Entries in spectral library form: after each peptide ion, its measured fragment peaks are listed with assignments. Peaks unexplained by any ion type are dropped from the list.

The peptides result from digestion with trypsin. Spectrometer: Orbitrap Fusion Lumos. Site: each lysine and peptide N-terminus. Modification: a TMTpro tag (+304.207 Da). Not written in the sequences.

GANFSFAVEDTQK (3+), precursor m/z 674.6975
* pk 120.081 79 F immonium
* pk 305.214 37 whole tag
* pk 433.271 19 b2
* pk 451.320 100 y1
* pk 547.315 66 b3
* pk 562.353 31 y2-17
* pk 579.378 28 y2
* pk 680.425 29 y3
* pk 694.384 30 b4
* pk 763.405 82 b5-18
* pk 781.416 66 b5
* pk 795.456 31 y4
* pk 906.484 14 y5-18
* pk 910.471 12 b6-18
* pk 924.496 28 y5
* pk 928.481 20 b6
* pk 999.518 36 b7
Est. probability: 98%

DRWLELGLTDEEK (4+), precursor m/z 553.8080
* pk 281.678 17 y2-18^2
* pk 420.240 11 b1
* pk 451.318 99 y1
* pk 502.776 34 b5^2
* pk 580.360 36 y2
* pk 587.828 100 b7^2
* pk 644.368 49 b8^2
* pk 685.890 13 b9-18^2
* pk 694.891 18 b9^2
* pk 752.409 97 b10^2
Est. probability: 99%

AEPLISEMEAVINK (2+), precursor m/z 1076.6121
* pk 305.215 9 whole tag
* pk 348.253 13 a1
* pk 376.250 53 b1
* pk 451.319 34 y1
* pk 477.299 15 a2
* pk 505.294 100 b2
* pk 565.362 58 y2
* pk 602.348 11 b3
* pk 678.444 52 y3
* pk 687.438 14 a4
* pk 715.428 52 b4
* pk 777.512 25 y4
* pk 800.516 9 a5
* pk 828.518 52 b5
* pk 848.551 24 y5
* pk 915.543 11 b6
* pk 977.596 21 y6
* pk 1044.594 25 b7
* pk 1068.088 10 prec-17^2
* pk 1108.643 16 y7
* pk 1175.624 11 b8
* pk 1237.678 10 y8
* pk 1304.675 21 b9
* pk 1324.709 33 y9
* pk 1375.707 31 b10
* pk 1437.793 16 y10
* pk 1474.776 26 b11
* pk 1647.933 29 y12
Est. probability: 99%